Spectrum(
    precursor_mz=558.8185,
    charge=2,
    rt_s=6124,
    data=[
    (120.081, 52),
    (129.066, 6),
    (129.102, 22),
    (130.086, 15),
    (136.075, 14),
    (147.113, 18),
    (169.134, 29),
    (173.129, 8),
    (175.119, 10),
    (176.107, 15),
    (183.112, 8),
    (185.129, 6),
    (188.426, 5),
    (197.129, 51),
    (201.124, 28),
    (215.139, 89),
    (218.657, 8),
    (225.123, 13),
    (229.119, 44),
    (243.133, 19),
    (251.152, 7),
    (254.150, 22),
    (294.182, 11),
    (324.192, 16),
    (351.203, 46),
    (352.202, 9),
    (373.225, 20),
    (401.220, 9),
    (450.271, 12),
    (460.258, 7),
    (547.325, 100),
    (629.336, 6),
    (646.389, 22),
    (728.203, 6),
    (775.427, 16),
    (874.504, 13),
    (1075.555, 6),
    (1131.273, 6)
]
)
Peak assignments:
mz,ion
147.113,y1
294.182,y2
351.203,y3
450.271,y4
547.325,y5
646.389,y6
775.427,y7
874.504,y8
243.133,b2
129.102,y1-H2O
130.086,y1-NH3
225.123,b2-H2O
324.192,b3-H2O
215.139,a2
169.134,int. VP-CO
197.129,int. VP
201.124,int. VE-CO
229.119,int. VE
254.150,int. PVG
401.220,int. PVGF
120.081,imm(F)
Call: ELVEVPVGFK
Posterior probability: 0.99
PTMs: none; Molecular formula: C53H85N11O15; Mass error: -0.2 ppm; Matched intensity: 81%; Bonds covered: 8 of 9; Taxon: Proteus mirabilis; Observed mass: 1115.622 Da; Order taken from the database: E1-L2

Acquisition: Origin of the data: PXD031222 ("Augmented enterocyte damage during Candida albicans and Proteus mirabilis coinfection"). Species in the dataset: Candida albicans and Proteus mirabilis HI4320. The sample: strain: HI4320; medium: KBM cell culture medium; treatment: none (unconditioned medium); time: 5 h. Proteolysis was carried out with trypsin. Acquired on Q Exactive HF.